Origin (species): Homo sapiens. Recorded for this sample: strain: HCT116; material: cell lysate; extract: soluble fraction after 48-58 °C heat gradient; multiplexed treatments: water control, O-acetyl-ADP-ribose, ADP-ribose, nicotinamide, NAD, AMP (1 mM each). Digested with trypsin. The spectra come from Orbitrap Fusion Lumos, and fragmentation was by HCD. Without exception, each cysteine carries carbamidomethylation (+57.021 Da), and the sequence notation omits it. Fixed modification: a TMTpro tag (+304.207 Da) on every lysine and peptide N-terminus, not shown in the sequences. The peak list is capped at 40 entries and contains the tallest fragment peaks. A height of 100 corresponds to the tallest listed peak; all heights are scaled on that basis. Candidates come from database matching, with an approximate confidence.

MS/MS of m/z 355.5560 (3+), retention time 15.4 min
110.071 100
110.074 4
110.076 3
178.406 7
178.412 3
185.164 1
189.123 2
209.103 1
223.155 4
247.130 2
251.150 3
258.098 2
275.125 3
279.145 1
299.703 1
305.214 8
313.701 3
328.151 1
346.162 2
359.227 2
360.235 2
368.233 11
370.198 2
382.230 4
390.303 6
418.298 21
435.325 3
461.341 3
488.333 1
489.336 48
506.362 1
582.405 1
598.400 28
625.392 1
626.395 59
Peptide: LAHHLVA
Reliability: 0.90
Competing matches: none close
Modified residues: only the fixed ones
Molecular formula: C43[13C]7H82N12[15N]2O11
Share of listed intensity explained: 86%
Cleavages seen: 5 of 6
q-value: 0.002
Protein's organism: Homo sapiens
Measured neutral mass: 1063.646 Da
Specificity: one end was not made by the enzyme
What each peak is:
ion	m/z
Imm-H	110.071
b(3)	626.395
b(2)	489.336
a(3)	598.400
b(1)	418.298
whole tag	305.214
a(1)	390.303
internal HL-CO	223.155
b(4)²⁺	382.230
internal HL	251.150
internal HH	275.125
b(3)²⁺	313.701
a(2)	461.341
internal HH-CO	247.130
y(2)	189.123
internal AHH	346.162
internal AH	209.103